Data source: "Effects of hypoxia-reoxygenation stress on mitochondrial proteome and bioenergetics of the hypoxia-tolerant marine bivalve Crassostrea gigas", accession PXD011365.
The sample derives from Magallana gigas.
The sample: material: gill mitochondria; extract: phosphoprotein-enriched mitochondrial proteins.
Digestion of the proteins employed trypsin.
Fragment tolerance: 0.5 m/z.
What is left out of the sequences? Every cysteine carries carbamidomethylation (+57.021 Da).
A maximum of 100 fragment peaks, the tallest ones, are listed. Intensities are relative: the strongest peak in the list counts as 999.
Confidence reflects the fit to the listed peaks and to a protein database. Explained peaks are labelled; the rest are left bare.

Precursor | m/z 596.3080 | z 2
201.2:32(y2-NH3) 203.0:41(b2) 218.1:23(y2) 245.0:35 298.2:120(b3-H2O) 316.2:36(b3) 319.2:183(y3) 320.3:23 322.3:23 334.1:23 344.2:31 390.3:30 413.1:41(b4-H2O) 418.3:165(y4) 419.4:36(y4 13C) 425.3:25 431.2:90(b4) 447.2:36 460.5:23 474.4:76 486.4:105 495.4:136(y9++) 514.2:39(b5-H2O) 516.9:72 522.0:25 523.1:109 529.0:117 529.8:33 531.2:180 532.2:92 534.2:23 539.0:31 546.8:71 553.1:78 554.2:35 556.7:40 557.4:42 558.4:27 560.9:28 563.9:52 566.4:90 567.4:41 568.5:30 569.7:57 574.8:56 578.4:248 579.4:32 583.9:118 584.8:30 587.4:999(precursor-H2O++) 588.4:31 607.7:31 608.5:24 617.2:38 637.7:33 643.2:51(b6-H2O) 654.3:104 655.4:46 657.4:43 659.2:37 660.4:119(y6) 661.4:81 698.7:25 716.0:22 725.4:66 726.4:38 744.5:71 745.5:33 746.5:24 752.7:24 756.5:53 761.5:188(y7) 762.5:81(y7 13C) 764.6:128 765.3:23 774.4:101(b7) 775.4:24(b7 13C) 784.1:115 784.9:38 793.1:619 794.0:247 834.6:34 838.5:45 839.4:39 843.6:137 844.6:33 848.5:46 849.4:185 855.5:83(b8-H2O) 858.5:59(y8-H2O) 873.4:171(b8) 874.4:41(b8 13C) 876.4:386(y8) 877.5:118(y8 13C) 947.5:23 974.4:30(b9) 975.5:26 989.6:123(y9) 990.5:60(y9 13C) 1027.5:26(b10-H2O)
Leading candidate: DSLDTEIVTAK
Probability correct: 0.99
Other contenders: none found
Modifications: none
Elemental formula: C50H86N12O21
Calculated monoisotopic mass: 1190.6030 Da
Intensity explained: 43%
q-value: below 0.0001